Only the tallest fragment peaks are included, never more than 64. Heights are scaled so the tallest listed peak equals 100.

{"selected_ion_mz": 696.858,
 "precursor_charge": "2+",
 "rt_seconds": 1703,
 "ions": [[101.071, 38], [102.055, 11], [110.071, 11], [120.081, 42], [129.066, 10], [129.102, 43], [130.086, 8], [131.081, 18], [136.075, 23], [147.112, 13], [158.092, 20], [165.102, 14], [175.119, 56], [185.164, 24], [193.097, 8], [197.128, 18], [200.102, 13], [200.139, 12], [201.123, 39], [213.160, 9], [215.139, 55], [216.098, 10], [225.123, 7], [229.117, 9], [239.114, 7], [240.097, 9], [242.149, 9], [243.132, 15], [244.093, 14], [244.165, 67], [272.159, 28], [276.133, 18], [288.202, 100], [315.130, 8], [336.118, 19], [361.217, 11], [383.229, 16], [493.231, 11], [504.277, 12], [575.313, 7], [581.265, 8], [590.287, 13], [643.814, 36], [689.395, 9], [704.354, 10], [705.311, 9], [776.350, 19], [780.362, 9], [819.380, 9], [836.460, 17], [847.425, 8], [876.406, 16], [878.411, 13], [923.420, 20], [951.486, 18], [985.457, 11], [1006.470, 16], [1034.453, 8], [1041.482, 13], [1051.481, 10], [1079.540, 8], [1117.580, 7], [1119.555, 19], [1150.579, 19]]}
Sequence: EIAQDFK(+57.02)TDLR
Assignment confidence: 0.90
Other candidates: none close
Mods: carbamidomethylation on K7; Formula: C60H97N17O21; Calculated monoisotopic mass: 1391.7045 Da; Explained intensity: 37%; Cleavages seen: 8 of 10; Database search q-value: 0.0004
Interpreted peaks: 175.119 (y_1) | 288.202 (y_2) | 504.277 (y_4) | 689.395 (y_5) | 836.460 (y_6) | 951.486 (y_7) | 1079.540 (y_8) | 1150.579 (y_9) | 243.132 (b_2) | 158.092 (y_1-NH3) | 225.123 (b_2-H2O) | 102.055 (a_1) | 215.139 (a_2) | 315.130 (int AQD) | 101.071 (Q immonium) | 120.081 (F immonium)

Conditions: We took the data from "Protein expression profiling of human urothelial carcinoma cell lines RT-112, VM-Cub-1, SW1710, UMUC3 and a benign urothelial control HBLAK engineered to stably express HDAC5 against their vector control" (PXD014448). Source organism: Homo sapiens. Sample details: strain: UM-UC-3; material: cultured cells; genotype: empty vector control; health: urothelial carcinoma; medium: DMEM GlutaMAX with 10% fetal calf serum. Cleaved with trypsin. Instrument: Q Exactive; fragmentation: HCD.